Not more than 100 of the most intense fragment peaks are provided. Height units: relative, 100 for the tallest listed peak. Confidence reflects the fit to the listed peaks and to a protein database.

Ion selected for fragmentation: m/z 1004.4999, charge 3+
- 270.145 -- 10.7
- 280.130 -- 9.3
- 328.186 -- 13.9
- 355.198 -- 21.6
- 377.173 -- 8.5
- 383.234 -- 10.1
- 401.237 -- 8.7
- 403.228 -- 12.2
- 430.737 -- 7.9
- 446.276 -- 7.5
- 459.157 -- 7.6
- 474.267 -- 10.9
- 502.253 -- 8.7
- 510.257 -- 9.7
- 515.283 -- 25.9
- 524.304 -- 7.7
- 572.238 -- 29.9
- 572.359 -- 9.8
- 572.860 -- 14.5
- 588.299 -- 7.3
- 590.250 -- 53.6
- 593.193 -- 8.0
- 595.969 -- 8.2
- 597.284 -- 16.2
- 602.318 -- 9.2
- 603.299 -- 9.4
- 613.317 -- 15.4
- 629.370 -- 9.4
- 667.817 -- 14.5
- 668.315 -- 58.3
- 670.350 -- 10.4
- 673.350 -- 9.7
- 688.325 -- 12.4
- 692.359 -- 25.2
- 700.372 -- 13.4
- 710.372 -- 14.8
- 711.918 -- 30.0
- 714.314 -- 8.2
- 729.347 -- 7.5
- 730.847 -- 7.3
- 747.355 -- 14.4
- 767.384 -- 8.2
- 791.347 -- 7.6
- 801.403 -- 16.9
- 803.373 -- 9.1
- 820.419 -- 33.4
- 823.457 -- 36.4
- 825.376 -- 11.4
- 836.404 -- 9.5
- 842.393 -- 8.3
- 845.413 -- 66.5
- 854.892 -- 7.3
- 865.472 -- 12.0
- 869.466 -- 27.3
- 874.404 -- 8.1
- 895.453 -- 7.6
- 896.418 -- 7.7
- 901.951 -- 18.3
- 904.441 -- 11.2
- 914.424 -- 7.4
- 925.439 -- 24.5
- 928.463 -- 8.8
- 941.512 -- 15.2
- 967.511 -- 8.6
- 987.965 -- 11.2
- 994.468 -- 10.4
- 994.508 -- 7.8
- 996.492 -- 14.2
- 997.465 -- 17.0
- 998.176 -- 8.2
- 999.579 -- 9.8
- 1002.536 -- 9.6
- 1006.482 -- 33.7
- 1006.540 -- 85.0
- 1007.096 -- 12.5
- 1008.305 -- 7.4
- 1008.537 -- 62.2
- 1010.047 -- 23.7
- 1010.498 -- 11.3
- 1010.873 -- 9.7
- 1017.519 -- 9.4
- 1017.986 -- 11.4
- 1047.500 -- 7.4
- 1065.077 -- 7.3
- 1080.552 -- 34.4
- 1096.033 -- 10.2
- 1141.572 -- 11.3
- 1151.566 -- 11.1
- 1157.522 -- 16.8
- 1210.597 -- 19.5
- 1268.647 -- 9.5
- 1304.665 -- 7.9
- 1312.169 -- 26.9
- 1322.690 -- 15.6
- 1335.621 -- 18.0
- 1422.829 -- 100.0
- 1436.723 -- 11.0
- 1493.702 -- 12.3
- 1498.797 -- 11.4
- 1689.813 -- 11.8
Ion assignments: 377.173 y3 | 925.439 y8 | 1335.621 y12 | 668.315 y12++ | 1493.702 y14 | 747.355 y14++ | 1689.813 y16 | 845.413 y16++ | 901.951 y17++ | 1151.566 y21++ | 510.257 b5 | 597.284 b6 | 710.372 b7 | 823.457 b8 | 1080.552 b10 | 1322.690 b12 | 836.404 y16-H2O++ | 692.359 b7-H2O | 1304.665 b12-H2O | 328.186 int(VLD) | 355.198 int(PVGT)
Possible identities:
1) (pyro)-QAVLDSLIQEELPVGTPGQQSSFNISDR	fairly confident
Mods: cyclisation to pyroglutamate on the N-terminus
Molecular formula: C130H207N35O47
Precursor mass error: -3.5 ppm
Matched intensity: 27%
Backbone bonds with an ion: 11 of 27
Precursor neutral mass: 3010.478 Da
Residues the ladder does not order: Q1-D5, Q9-E10, P13-V14, G15-T16, P17-Q20, S21-I25, S26-R28

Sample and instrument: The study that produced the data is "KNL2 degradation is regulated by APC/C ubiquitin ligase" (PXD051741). Species of origin: Arabidopsis thaliana. Sample details: extract: IgG bead affinity purification, in-gel tryptic digest. The proteins had been digested by trypsin. Instrument = maXis.